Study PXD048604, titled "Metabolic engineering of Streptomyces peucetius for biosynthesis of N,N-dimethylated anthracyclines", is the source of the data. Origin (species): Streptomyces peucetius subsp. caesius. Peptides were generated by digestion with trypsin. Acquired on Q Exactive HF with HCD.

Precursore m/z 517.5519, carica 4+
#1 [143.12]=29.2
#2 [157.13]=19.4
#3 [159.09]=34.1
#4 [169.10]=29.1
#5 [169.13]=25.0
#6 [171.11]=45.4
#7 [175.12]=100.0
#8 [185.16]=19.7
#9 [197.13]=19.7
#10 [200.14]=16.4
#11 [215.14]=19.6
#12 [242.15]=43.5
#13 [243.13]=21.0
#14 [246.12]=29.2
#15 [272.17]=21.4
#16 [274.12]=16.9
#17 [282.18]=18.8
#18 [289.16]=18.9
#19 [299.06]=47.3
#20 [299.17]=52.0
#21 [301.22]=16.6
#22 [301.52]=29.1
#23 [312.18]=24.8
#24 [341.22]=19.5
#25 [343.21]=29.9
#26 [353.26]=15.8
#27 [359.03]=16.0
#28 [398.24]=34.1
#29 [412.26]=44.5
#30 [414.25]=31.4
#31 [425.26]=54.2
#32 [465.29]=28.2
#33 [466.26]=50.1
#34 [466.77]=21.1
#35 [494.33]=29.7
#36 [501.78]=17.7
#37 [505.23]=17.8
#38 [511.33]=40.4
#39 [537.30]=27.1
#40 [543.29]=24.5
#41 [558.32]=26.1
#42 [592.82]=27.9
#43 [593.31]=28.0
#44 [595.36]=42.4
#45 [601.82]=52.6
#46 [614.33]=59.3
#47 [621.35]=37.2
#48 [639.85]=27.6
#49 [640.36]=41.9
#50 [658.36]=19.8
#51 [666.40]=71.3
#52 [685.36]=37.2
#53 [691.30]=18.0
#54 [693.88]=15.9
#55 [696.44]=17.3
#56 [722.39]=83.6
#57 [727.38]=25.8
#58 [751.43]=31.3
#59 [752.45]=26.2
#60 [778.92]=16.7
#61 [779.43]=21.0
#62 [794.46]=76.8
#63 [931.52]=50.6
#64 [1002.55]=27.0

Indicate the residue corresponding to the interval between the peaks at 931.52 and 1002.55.
The spacing of 71.03 matches alanine (A), whose residue mass is 71.04.

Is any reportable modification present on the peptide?
Modifications to report: none.

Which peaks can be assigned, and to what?
m/z 143.12: a2
m/z 171.11: b2
m/z 175.12: y1
m/z 215.14: int LE-28
m/z 242.15: int LQ
m/z 243.13: int LE
m/z 299.17: int GLQ
m/z 312.18: y2
m/z 341.22: int LQV
m/z 398.24: int GLQV
m/z 412.26: b4
m/z 425.26: y3
m/z 501.78: y9^2
m/z 511.33: b5
m/z 537.30: y10^2
m/z 592.82: y11-18^2
m/z 593.31: y11-17^2
m/z 595.36: y5
m/z 601.82: y11^2
m/z 658.36: y12^2
m/z 666.40: y6
m/z 693.88: y13^2
m/z 722.39: y14^2
m/z 794.46: y7
m/z 931.52: y8
m/z 1002.55: y9

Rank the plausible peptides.
IGLQVLGALEAAHQAGILHR, 99%
Probably co-isolated: VPALIEQLAAEAPAR (3+, m/z 516.96): b2 197.13, y3 343.21, y4 414.25, y5 543.29, y6 614.33, y7 685.36, b7 751.43